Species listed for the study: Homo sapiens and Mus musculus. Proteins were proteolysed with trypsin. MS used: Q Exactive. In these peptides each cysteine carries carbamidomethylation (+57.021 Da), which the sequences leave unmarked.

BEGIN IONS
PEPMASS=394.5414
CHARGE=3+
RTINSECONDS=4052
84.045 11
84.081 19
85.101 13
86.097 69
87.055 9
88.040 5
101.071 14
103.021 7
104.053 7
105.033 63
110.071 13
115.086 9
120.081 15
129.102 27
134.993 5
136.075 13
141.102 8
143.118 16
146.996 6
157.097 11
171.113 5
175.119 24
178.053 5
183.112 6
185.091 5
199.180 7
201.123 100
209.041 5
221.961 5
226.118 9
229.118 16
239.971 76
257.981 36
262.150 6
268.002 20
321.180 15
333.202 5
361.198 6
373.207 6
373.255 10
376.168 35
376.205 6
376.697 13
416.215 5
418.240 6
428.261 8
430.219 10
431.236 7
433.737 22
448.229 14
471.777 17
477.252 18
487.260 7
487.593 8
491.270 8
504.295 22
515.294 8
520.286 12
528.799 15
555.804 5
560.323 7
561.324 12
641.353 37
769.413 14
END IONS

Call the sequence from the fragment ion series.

The 3+ precursor ion, m/z 394.5414, has neutral mass 1180.602 Da.

For the y series, read from the C-terminus and start from water plus a proton (19.018):
y1 175.119: +156.101 = R
y3 373.255: +198.136 = a mass that would fit V + V
y4 504.295: +131.040 = M
y5 641.353: +137.058 = H
y6 769.413: +128.060 = Q
Beyond the last y ion, up to the whole peptide (MH+): 412.20 = a stretch of undetermined residues

That gives {412.20}QHM{198.136}R; these steps do not settle the rest.

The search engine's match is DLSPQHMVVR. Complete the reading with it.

Gap 412.20 -> DLSP (412.196)
Gap 198.136 -> VV (198.137)
Calculated mass 1180.602 Da; observed 1180.602 Da.

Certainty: 99%
Peaks accounted for:
84.045  imm(Q-NH3)
86.097  imm(L/I)
88.040  a1
101.071  imm(Q)
104.053  imm(M)
110.071  imm(H)
175.119  y1
201.123  a2
229.118  b2
321.180  y5^2
373.255  y3
376.697  y6-NH3^2
433.737  y7^2
477.252  y8^2
504.295  y4
641.353  y5
769.413  y6